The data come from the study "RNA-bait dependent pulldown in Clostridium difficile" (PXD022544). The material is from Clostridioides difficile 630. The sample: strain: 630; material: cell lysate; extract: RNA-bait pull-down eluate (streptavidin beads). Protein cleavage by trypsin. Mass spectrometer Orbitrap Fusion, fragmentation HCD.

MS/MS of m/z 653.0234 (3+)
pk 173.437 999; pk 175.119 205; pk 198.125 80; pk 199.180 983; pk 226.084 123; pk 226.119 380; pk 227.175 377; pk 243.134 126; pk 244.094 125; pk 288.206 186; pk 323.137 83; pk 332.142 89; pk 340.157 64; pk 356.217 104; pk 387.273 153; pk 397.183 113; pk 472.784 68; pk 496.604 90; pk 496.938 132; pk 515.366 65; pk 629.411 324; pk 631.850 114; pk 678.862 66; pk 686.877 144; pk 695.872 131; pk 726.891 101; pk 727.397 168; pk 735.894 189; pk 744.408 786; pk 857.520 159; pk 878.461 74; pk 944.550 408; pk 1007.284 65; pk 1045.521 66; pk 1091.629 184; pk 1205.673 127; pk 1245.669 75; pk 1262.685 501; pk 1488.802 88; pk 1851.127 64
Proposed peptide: IIENPQGNFSLDNKVLR - 0.99
Theoretical neutral mass: 1956.0429 Da
Bonds covered: 14 of 16
From protein: Ribonuclease Z (rnz, Q182M7)
Protein's organism: Clostridioides difficile
Neutral mass: 1956.048 Da
Annotated peaks: 175.119 y1 | 288.206 y2 | 387.273 y3 | 515.366 y4 | 629.411 y5 | 857.520 y7 | 944.550 y8 | 472.784 y8^2+ | 1091.629 y9 | 1205.673 y10 | 1262.685 y11 | 631.850 y11^2+ | 695.872 y12^2+ | 744.408 y13^2+ | 227.175 b2 | 356.217 b3 | 727.397 y6-NH3 | 1245.669 y11-NH3 | 686.877 y12-H2O^2+ | 735.894 y13-NH3^2+ | 199.180 a2 | 198.125 internal PQ-CO | 226.084 internal EN-H2O | 226.119 internal PQ | 243.134 internal IE | 244.094 internal EN | 397.183 internal NPQG